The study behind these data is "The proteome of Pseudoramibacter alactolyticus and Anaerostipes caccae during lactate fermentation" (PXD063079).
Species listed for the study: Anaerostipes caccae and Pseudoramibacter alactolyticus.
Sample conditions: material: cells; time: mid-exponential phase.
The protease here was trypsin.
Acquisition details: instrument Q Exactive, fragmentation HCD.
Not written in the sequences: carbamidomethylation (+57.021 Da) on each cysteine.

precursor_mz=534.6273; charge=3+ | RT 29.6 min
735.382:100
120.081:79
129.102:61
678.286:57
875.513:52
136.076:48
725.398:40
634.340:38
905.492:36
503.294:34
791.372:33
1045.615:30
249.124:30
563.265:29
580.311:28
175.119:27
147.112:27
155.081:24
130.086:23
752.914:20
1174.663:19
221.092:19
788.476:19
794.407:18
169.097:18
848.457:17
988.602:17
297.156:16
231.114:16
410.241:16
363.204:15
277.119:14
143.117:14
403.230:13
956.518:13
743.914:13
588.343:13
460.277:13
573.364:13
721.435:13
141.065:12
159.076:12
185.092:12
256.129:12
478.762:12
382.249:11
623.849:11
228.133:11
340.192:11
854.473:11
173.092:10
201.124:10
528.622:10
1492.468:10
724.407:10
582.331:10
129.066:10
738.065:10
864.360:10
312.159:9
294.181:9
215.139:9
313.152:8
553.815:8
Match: PGTTAEGISGLRPAFK
Assignment confidence: 0.99
PTMs: none
Calculated monoisotopic mass: 1600.8573 Da
Mass error: +1.7 ppm
Bonds covered: 10 of 15
Source protein: Acetyl-CoA acetyltransferase (ANACAC_00256, B0M9N4)
Protein positions: 222-237
Fragment assignments: 120.08 imm(F), 129.10 y1-H2O, 875.51 y8, 1045.62 y10, 147.11 y1, 155.08 b2, 130.09 y1-NH3, 752.91 y15++, 1174.66 y11, 788.48 y7, 988.60 y9, 743.91 y15-H2O++, 256.13 b3, 228.13 a3, 528.62 prec-H2O+++, 724.41 y14++, 294.18 y2